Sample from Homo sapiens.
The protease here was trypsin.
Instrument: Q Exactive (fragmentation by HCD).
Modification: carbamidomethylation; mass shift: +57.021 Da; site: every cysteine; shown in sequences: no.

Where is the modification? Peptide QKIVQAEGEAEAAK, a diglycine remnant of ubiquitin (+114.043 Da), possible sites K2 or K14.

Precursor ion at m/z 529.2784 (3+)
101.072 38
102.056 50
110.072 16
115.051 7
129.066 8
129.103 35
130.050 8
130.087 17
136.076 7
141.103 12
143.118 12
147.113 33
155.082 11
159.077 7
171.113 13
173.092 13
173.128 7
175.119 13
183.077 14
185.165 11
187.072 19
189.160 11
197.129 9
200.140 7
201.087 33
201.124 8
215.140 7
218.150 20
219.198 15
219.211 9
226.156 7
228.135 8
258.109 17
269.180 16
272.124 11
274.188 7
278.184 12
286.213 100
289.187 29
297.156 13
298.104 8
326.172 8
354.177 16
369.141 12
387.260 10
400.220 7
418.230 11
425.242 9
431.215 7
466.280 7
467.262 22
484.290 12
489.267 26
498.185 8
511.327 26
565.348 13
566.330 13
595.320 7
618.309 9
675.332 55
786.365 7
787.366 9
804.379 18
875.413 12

K2 is the modified position, so the peptide reads QK[GG]IVQAEGEAEAAK. It is K2, and not K14, that fits y1 at 147.113, y3 at 289.187 and y7 at 675.332.

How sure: near certain
Peak identities: 101.072 [a1], 102.056 [imm E], 129.103 [y1-H2O], 130.087 [y1-NH3], 147.113 [y1], 200.140 [y2-H2O], 201.124 [y2-NH3], 218.150 [y2], 258.109 [int. AEG], 272.124 [int. AEA], 289.187 [y3], 354.177 [b2-NH3], 400.220 [y4-H2O], 418.230 [y4], 466.280 [b3-H2O], 467.262 [b3-NH3], 484.290 [b3], 489.267 [y5], 565.348 [b4-H2O], 566.330 [b4-NH3], 618.309 [y6], 675.332 [y7], 786.365 [y8-H2O], 804.379 [y8], 875.413 [y9]